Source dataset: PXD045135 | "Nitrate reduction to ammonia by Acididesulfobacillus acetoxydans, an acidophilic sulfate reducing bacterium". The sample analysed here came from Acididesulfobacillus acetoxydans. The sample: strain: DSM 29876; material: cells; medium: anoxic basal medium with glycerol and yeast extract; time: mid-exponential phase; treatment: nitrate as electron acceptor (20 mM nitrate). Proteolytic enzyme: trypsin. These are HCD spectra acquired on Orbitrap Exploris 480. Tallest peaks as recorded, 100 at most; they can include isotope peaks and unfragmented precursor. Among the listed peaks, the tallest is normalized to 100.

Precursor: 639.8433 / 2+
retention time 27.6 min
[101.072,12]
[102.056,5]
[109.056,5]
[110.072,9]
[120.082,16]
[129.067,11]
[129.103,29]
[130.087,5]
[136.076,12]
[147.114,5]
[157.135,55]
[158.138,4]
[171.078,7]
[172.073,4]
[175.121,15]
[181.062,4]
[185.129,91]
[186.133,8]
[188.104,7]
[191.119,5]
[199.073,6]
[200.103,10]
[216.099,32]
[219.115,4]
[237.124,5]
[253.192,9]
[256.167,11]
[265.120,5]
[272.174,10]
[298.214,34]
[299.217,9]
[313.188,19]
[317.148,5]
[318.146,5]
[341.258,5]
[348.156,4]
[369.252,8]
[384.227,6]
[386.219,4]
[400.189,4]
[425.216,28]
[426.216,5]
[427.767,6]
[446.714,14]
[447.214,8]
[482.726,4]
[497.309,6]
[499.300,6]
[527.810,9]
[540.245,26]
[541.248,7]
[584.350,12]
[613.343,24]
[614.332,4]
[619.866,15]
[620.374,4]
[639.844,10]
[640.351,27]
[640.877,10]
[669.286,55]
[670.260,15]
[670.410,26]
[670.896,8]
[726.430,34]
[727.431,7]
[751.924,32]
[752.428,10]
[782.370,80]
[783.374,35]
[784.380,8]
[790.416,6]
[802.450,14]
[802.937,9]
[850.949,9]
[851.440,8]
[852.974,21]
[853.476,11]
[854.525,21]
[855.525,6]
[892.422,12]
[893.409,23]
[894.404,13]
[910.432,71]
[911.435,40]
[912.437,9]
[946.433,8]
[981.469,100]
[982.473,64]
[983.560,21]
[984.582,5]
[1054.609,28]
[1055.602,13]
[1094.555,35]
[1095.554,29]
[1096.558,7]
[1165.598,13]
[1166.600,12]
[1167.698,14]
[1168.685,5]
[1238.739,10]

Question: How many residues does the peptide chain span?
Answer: Length: 11 residues.

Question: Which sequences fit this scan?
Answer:
1. LALAQLEDSYR (prob. 0.99)

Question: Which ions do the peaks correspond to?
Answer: immonium Q at 101.072, immonium E at 102.056, immonium Y at 136.076, a2 at 157.135, a2 M+1 at 158.138, y1 at 175.121, b2 at 185.129, b2 M+1 at 186.133, internal-AQ at 200.103, internal-ALA at 256.167, b3 at 298.214, b3 M+1 at 299.217, internal-LAQ at 313.188, a4 at 341.258, b4 at 369.252, internal-ALAQ at 384.227, y3 at 425.216, y3 M+1 at 426.216, y7-H2O++ at 446.714, y7-H2O++ M+1 at 447.214, y8-NH3++ at 482.726, b5 at 497.309, y4 at 540.245, y4 M+1 at 541.248, precursor++ at 639.844, y5 at 669.286, y6 at 782.370, y6 M+1 at 783.374, y6 M+2 at 784.380, y7-H2O at 892.422, y7-NH3 at 893.409, y7 at 910.432, y7 M+1 at 911.435, y7 M+2 at 912.437, y8 at 981.469, y8 M+1 at 982.473, y9 at 1094.555, y9 M+1 at 1095.554, y9 M+2 at 1096.558, y10 at 1165.598, y10 M+1 at 1166.600
Likely also present: TNTTYTALAEKLNLNPR, 3+, precursor 640.68. Ions: b2 at 216.099, y2 at 272.174, b3 at 317.148, y3 at 386.219, y4 at 499.300, y5 at 613.343, y6 at 726.430, y7 at 854.525, y9 at 1054.609, y10 at 1167.698